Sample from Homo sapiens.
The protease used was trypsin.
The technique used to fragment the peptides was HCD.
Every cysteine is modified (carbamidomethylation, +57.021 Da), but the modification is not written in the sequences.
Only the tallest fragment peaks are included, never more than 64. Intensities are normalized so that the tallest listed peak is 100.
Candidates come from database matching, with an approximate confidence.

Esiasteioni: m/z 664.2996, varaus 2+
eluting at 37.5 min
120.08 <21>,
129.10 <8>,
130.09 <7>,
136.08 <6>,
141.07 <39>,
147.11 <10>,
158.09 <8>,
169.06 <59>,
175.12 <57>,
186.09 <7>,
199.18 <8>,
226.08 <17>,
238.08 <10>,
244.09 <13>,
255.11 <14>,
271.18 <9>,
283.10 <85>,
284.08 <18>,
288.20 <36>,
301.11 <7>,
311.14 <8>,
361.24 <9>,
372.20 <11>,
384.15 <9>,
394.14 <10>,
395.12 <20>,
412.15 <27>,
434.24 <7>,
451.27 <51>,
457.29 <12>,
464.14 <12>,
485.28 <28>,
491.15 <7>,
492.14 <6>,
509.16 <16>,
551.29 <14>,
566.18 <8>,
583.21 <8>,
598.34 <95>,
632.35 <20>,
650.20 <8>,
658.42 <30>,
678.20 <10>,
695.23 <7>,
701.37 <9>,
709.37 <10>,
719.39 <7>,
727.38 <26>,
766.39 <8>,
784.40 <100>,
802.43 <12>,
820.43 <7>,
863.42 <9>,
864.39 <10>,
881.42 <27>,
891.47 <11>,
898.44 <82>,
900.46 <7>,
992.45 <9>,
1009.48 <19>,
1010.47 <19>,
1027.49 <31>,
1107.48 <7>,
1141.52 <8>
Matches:
- [Acetyl]-SGNENGEFYLR	almost certain, 99%
Modifications: acetylation on the N-terminus
Elemental formula: C57H82N16O21
Precursor mass error: +0.5 ppm
Bonds covered: 9 of 10
Protein match: EGF-containing fibulin-like extracellular matrix protein 1 (EFEMP1, Q12805)
Residues: 430-440
Protein's organism: Homo sapiens
Precursor neutral mass: 1326.585 Da
Residues whose order the peaks leave open: S1-G2
Peak labels: 120.08 -> imm(F) | 136.08 -> imm(Y) | 158.09 -> y1-NH3 | 169.06 -> b2-H2O | 175.12 -> y1 | 226.08 -> internal NE-H2O | 244.09 -> internal NE | 271.18 -> y2-NH3 | 283.10 -> b3-H2O | 284.08 -> b3-NH3 | 288.20 -> y2 | 301.11 -> b3 | 311.14 -> internal FY | 412.15 -> b4-H2O | 434.24 -> y3-NH3 | 451.27 -> y3 | 583.21 -> b6-H2O | 598.34 -> y4 | 709.37 -> y5-H2O | 727.38 -> y5 | 766.39 -> y6-H2O | 784.40 -> y6 | 881.42 -> y7-NH3 | 898.44 -> y7 | 1009.48 -> y8-H2O | 1010.47 -> y8-NH3 | 1027.49 -> y8 | 1141.52 -> y9